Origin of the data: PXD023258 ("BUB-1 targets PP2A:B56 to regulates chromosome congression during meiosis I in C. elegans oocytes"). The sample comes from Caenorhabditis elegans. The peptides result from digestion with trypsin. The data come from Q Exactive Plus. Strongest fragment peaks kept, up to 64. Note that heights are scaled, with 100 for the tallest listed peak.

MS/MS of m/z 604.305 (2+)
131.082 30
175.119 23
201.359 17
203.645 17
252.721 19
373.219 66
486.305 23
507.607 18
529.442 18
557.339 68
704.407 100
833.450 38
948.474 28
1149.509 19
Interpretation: SATDEFALPTR
Assignment confidence: 99%
Not ruled out: none in contention
Chemical formula: C52H82N14O19; Calculated monoisotopic mass: 1206.5881 Da; Share of listed intensity explained: 78%; Backbone bonds with an ion: 7 of 10; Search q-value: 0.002; Taxon: Caenorhabditis elegans; Neutral mass: 1206.595 Da
Fragment annotation:
131.082 30 a2
175.119 23 y1
201.359 17 unassigned
203.645 17 unassigned
252.721 19 unassigned
373.219 66 y3
486.305 23 y4
507.607 18 unassigned
529.442 18 unassigned
557.339 68 y5
704.407 100 y6
833.450 38 y7
948.474 28 y8
1149.509 19 unassigned